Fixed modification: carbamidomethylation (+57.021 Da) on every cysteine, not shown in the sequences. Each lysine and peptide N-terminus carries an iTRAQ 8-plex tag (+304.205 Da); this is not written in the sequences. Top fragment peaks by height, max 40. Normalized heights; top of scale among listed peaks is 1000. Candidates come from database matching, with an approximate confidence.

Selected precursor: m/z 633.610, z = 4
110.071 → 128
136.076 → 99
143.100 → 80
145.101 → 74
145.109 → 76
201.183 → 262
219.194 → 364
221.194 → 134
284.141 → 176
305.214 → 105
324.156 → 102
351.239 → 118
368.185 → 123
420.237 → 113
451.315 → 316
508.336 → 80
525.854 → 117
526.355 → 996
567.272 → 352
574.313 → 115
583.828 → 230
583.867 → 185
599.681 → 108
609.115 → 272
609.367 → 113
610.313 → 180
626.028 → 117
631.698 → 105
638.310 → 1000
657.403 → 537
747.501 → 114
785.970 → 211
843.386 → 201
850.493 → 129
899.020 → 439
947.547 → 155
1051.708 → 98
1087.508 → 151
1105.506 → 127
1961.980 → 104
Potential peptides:
1. DM(ox)APPEGSIFDPAKK 0.90
Modified residues: oxidation on M2
Intensity explained: 63%
Backbone bonds with an ion: 11 of 14
Measured neutral mass: 2530.411 Da
Stretches of unproven order: G7-S8, P12-K14
Fragment matches:
110.071 → 128 none
136.076 → 99 none
143.100 → 80 none
145.101 → 74 none
145.109 → 76 none
201.183 → 262 none
219.194 → 364 none
221.194 → 134 none
284.141 → 176 none
305.214 → 105 cleaved tag
324.156 → 102 internal PPE
351.239 → 118 y4^3
368.185 → 123 none
420.237 → 113 b1
451.315 → 316 y1
508.336 → 80 none
525.854 → 117 none
526.355 → 996 y4^2
567.272 → 352 b2
574.313 → 115 b3-64
583.828 → 230 none
583.867 → 185 y5^2
599.681 → 108 y11^3
609.115 → 272 none
609.367 → 113 none
610.313 → 180 a3
626.028 → 117 none
631.698 → 105 none
638.310 → 1000 b3
657.403 → 537 y6^2
747.501 → 114 none
785.970 → 211 y9^2
843.386 → 201 none
850.493 → 129 y10^2
899.020 → 439 y11^2
947.547 → 155 y12^2
1051.708 → 98 y4
1087.508 → 151 none
1105.506 → 127 b8
1961.980 → 104 none

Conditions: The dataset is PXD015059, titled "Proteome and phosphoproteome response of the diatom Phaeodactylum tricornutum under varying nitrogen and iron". The sample derives from Phaeodactylum tricornutum. The data come from LTQ Orbitrap Velos.